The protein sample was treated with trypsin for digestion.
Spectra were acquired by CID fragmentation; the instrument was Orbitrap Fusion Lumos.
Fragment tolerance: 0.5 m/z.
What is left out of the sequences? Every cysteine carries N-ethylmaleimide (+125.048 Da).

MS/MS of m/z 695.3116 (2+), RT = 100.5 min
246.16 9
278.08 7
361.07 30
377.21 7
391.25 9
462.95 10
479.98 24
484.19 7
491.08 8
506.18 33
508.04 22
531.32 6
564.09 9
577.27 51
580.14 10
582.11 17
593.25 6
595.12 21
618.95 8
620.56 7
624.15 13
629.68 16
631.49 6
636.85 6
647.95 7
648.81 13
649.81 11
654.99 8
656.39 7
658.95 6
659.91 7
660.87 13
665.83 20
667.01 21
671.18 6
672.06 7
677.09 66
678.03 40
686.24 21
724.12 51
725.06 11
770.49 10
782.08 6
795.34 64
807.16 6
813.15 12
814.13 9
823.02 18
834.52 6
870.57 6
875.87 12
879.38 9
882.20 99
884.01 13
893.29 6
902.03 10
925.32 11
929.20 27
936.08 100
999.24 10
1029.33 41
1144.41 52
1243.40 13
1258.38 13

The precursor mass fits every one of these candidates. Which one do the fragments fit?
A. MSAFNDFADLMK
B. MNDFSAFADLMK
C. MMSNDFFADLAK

Pick B, MNDFSAFADLMK.

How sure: 99%
Annotation:
* 278.08 = y2
* 391.25 = y3
* 506.18 = y4
* 577.27 = y5
* 724.12 = y6
* 795.34 = y7
* 882.20 = y8
* 1029.33 = y9
* 1144.41 = y10
* 1258.38 = y11
* 629.68 = y11++
* 246.16 = b2
* 361.07 = b3
* 508.04 = b4
* 595.12 = b5
* 813.15 = b7
* 884.01 = b8
* 999.24 = b9
* 1243.40 = b11
* 491.08 = b4-NH3
* 647.95 = b6-H2O
* 479.98 = a4
* 686.24 = precursor-H2O++
* 725.06 = y6 isotope